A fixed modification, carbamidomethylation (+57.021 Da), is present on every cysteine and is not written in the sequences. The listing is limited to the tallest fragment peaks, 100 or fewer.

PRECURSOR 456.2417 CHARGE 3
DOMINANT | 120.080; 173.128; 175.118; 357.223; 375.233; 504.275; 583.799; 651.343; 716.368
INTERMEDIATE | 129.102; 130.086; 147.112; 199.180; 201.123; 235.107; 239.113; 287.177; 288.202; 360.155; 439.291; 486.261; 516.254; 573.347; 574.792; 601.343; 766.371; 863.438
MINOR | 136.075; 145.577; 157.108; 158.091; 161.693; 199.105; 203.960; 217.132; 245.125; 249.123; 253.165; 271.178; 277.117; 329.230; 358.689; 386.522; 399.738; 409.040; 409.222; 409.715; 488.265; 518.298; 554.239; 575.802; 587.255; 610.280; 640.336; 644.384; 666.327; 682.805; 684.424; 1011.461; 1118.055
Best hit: SLRPFDFESIR
Posterior probability: 99%
Runners-up: none close
Modified residues: none
Elemental formula: C62H95N17O18
Monoisotopic mass: 1365.7041 Da
Precursor mass error: -0.6 ppm
Bond coverage: 9 of 10
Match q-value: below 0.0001
Source protein: Pyruvate dehydrogenase E1 component subunit beta, mitochondrial (pdhb-1, O44451)
Position in protein: 262-272
Precursor neutral mass: 1365.703 Da
Residues whose order the peaks leave open: P4-F5
What each peak is: 120.08 is F immonium, 157.11 is y1-H2O, 158.09 is y1-NH3, 173.13 is a2, 175.12 is y1, 201.12 is b2, 217.13 is int PF-CO, 245.13 is int PF, 249.12 is int FE-CO, 271.18 is y2-NH3, 277.12 is int FE, 288.20 is y2, 329.23 is a3, 357.22 is b3, 358.69 is b6++, 360.16 is int PFD, 375.23 is y3, 486.26 is y4-H2O, 504.28 is y4, 516.25 is int RPFD, 573.35 is a5, 574.79 is y9-H2O++, 583.80 is y9++, 601.34 is b5, 640.34 is y10++, 651.34 is y5, 716.37 is b6, 766.37 is y6, 863.44 is b7

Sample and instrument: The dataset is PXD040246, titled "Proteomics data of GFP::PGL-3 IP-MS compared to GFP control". Species sampled: Caenorhabditis elegans. Recorded for this sample: material: embryos; treatment: heat stress (26 °C); extract: GFP-Trap immunoprecipitation. The proteins had been digested by trypsin. Fragmentation by HCD; spectra measured on Orbitrap Exploris 480.